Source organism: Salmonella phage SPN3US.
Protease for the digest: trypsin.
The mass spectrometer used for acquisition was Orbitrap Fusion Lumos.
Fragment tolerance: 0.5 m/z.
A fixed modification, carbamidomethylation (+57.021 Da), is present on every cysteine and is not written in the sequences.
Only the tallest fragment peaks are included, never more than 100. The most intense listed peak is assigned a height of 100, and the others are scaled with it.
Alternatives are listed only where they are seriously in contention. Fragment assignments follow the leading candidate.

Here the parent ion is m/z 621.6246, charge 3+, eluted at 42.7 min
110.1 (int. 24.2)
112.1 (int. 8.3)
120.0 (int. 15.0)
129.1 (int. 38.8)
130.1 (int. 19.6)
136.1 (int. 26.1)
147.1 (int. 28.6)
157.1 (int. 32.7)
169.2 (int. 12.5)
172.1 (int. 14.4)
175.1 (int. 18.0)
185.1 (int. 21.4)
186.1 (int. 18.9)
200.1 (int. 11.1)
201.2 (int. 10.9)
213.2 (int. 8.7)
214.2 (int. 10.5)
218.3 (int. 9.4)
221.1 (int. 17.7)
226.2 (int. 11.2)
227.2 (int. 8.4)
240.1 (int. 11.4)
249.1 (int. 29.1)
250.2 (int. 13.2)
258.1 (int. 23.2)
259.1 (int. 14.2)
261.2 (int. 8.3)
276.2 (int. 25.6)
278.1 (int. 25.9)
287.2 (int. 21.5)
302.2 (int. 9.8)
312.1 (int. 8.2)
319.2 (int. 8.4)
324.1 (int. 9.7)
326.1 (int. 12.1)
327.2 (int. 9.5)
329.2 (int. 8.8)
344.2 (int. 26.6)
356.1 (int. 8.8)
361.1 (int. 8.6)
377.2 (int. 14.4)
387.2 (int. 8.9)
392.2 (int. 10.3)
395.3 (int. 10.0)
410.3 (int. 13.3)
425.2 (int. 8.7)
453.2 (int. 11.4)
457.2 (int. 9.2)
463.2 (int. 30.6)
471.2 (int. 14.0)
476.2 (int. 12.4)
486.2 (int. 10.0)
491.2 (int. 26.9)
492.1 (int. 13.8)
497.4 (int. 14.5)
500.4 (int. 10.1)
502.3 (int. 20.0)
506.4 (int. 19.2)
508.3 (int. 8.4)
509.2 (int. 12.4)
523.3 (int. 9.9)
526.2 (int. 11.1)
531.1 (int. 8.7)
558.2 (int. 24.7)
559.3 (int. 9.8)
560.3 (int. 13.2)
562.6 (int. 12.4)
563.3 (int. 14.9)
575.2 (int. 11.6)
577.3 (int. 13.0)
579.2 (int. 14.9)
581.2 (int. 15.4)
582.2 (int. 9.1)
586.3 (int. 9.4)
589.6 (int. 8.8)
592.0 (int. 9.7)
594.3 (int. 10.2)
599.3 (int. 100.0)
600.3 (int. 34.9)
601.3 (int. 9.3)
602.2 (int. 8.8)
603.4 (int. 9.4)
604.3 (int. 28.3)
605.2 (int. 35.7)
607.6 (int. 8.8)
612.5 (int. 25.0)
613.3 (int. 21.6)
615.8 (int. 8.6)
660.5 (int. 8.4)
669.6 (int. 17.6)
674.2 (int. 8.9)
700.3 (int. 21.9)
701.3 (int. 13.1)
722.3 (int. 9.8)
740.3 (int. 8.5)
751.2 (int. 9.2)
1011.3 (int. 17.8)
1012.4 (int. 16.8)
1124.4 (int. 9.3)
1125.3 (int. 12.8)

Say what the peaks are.
110.1 [imm H]; 120.0 [a1]; 129.1 [y1-H2O]; 136.1 [imm Y]; 147.1 [y1]; 221.1 [a2]; 249.1 [b2]; 258.1 [y2-H2O]; 276.2 [y2]; 387.2 [y3-H2O]; 463.2 [y8++]; 502.3 [y4]; 506.4 [y9++]; 509.2 [b4-NH3]; 526.2 [b4]; 599.3 [y5]; 600.3 [y5 isotope]; 612.5 [y11++]; 669.6 [y12++]; 700.3 [y6]; 701.3 [y6 isotope]; 722.3 [b6-NH3]

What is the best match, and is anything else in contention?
{"M[+15.9949]TNYNVISSHTPPEEK": 0.99}

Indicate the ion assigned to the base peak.
The peak at m/z 599.3 comes from y5, that is, the last 5 residues (PPEEK), charge 1+.